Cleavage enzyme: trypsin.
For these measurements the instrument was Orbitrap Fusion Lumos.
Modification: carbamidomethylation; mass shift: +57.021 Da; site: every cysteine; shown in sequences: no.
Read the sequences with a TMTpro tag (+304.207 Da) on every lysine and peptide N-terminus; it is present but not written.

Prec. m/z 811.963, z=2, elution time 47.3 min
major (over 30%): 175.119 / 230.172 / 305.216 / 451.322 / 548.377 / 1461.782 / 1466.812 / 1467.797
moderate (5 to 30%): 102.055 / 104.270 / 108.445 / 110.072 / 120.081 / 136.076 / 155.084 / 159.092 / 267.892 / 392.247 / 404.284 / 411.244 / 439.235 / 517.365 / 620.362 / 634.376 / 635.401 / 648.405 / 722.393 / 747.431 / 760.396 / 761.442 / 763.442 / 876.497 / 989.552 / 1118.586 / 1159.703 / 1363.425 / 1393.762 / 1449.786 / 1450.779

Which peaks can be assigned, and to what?
175.119 is y1; 747.431 is y6; 989.552 is y8; 1118.586 is y9; 392.247 is b1; 634.376 is b3; 876.497 is b5; 102.055 is E immonium; 305.216 is cleaved tag

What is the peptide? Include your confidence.
SIELECLSIVR [high]

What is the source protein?
E3 ubiquitin-protein ligase PDZRN3 (Pdzrn3, Q69ZS0), residues 695 to 705.